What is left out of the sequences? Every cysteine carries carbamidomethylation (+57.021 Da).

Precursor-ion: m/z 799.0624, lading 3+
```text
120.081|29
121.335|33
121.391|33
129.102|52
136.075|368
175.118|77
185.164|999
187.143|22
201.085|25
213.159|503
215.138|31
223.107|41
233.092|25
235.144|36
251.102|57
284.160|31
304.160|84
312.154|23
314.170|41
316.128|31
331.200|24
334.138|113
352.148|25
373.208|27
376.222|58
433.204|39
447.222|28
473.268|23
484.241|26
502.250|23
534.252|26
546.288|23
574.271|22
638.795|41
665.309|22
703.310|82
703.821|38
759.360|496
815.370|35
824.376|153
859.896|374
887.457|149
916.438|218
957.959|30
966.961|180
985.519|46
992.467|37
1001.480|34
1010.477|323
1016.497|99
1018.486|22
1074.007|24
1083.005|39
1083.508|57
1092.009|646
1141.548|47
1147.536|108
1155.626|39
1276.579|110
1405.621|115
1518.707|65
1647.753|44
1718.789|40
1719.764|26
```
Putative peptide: LVYSTLAELEEMEKPQTEER (prob. 99%)
Mods: none; Calculated mass: 2394.1625 Da; Error: +1.2 ppm; Share of listed intensity explained: 90%; Bond coverage: 18 of 19; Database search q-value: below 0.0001; Protein: Uncharacterized protein (Mp_1g18660, A0AAF6ARM6); Residues: 330-349; Taxon: Marchantia polymorpha
Assignments: immonium Y at 136.075, y1 at 175.118, a2 at 185.164, internal TL-CO at 187.143, internal AE at 201.085, b2 at 213.159, internal TL at 215.138, internal YS-CO at 223.107, internal YS-H2O at 233.092, internal YS at 251.102, y2 at 304.160, internal LAE at 314.170, internal YST-H2O at 334.138, internal YST at 352.148, internal STLA at 373.208, b3 at 376.222, y3 at 433.204, y4 at 534.252, b5-H2O at 546.288, y9²⁺ at 574.271, y10²⁺ at 638.795, y11²⁺ at 703.310, y6 at 759.360, y13-H2O²⁺ at 815.370, y13²⁺ at 824.376, y14²⁺ at 859.896, y7 at 887.457, y15²⁺ at 916.438, y16-H2O²⁺ at 957.959, y16²⁺ at 966.961, y17-H2O²⁺ at 1001.480, y17²⁺ at 1010.477, y8 at 1016.497, y18-H2O²⁺ at 1083.005, y18-H2O²⁺ iso1 at 1083.508, y18²⁺ at 1092.009, y19²⁺ at 1141.548, y9 at 1147.536, y10 at 1276.579, y11 at 1405.621, y12 at 1518.707, y13 at 1647.753, y14 at 1718.789

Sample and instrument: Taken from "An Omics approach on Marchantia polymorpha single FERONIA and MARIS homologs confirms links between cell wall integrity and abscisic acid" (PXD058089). Species: Marchantia polymorpha. The sample: run type: fraction series; material: thallus with rhizoids; pooled conditions: Tak-1, Tak-2, Mpfer-1, Mpmri-1; extract: strong cation exchange fractionation; fraction: SCX fraction 8. Protease used: trypsin. Mass spectrometer Q Exactive Plus, fragmentation HCD.